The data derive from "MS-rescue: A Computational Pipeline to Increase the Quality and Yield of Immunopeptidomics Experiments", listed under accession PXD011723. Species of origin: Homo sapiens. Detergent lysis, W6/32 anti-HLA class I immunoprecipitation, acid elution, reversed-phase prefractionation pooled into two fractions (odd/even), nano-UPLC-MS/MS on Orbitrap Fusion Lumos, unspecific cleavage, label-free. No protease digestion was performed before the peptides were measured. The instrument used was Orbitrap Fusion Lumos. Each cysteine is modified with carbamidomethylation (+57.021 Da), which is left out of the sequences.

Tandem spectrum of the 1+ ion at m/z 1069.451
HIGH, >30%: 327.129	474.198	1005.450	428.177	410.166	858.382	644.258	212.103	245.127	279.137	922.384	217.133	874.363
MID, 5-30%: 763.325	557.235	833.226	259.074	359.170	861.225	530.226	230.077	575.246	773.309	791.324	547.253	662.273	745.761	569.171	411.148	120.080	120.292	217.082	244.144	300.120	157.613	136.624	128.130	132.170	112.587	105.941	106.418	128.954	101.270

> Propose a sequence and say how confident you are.
  FPNDTSEM(ox)L 0.99

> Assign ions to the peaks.
279.14 y2, 922.38 y8, 245.13 b2, 359.17 b3, 474.20 b4, 575.25 b5, 662.27 b6, 791.32 b7, 858.38 y8-64, 557.24 b5-18, 644.26 b6-18, 773.31 b7-18, 217.13 a2, 547.25 a5, 763.33 a7, 1005.45 parent-64, 327.13 internal PND, 428.18 internal PNDT, 120.08 imm. F